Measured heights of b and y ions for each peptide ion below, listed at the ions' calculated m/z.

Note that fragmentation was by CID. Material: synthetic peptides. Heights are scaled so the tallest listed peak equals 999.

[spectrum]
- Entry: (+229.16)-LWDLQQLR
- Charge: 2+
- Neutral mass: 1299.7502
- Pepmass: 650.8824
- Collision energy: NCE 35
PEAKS
288.203 20 = y(2), 343.254 210 = b(1), 416.262 20 = y(3), 529.334 130 = b(2), 544.320 50 = y(4),
644.361 819 = b(3), 657.404 999 = y(5), 757.445 160 = b(4), 772.431 150 = y(6), 885.503 180 = b(5),
958.510 420 = y(7), 1013.562 190 = b(6), 1126.646 110 = b(7)

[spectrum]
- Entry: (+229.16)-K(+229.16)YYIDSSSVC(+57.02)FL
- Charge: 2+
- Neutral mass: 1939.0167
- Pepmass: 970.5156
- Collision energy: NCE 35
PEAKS
439.201 120 = y(3), 538.269 20 = y(4), 587.428 90 = b(1), 614.853 110 = b(6)++, 658.369 100 = b(7)++,
701.885 300 = b(8)++, 750.491 90 = b(2), 751.419 609 = b(9)++, 799.365 100 = y(7), 831.434 999 = b(10)++,
904.968 579 = b(11)++, 913.555 140 = b(3), 914.392 160 = y(8), 1026.639 170 = b(4), 1027.476 90 = y(9),
1141.666 490 = b(5), 1190.540 10 = y(10), 1228.698 80 = b(6), 1315.730 90 = b(7), 1353.603 20 = y(11),
1402.762 120 = b(8), 1501.830 320 = b(9), 1661.861 20 = b(10)

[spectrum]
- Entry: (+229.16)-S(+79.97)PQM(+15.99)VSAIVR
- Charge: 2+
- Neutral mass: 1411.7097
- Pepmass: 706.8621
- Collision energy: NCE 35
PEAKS
274.187 30 = y(2), 387.271 30 = y(3), 396.226 60 = y(7)++, 397.169 729 = b(1), 458.309 60 = y(4),
508.781 10 = y(9)++, 545.341 140 = y(5), 622.280 80 = b(3), 644.409 200 = y(6), 769.315 60 = b(4),
791.444 50 = y(7), 868.384 80 = b(5), 919.503 20 = y(8), 955.416 10 = b(6), 1016.556 999 = y(9),
1026.453 40 = b(7), 1139.537 100 = b(8), 1238.605 80 = b(9)